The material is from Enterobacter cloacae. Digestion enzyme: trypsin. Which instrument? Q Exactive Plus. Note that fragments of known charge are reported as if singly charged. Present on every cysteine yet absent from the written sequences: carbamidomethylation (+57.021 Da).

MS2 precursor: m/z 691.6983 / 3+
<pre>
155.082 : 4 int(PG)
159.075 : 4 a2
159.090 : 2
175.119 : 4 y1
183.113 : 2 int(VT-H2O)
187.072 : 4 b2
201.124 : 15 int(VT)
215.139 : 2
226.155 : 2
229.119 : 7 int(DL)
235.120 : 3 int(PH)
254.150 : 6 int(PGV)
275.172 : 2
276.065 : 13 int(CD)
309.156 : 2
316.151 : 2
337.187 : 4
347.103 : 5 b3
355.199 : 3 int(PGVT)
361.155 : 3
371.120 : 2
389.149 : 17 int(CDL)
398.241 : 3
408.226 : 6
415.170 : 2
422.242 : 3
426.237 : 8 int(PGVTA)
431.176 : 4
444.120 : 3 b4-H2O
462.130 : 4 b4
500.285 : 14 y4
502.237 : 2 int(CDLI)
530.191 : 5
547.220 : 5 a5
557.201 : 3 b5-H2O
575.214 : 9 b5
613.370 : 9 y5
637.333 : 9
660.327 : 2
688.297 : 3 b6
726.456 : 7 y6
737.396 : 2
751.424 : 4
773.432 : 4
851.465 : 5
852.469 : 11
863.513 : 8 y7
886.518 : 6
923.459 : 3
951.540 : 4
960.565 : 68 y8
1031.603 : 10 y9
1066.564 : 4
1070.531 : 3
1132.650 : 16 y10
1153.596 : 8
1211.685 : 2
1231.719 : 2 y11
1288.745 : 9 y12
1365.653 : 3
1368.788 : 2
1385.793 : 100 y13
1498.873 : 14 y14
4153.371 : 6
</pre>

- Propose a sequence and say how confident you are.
  GECDLIPGVTAPHIIPVER, 0.99

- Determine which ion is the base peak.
  m/z 1385.793 is labelled y13, which refers to the last 13 residues (PGVTAPHIIPVER), charge 1+.

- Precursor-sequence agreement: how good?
  The calculated value is m/z 691.6981, and the resulting error is +0.3 ppm.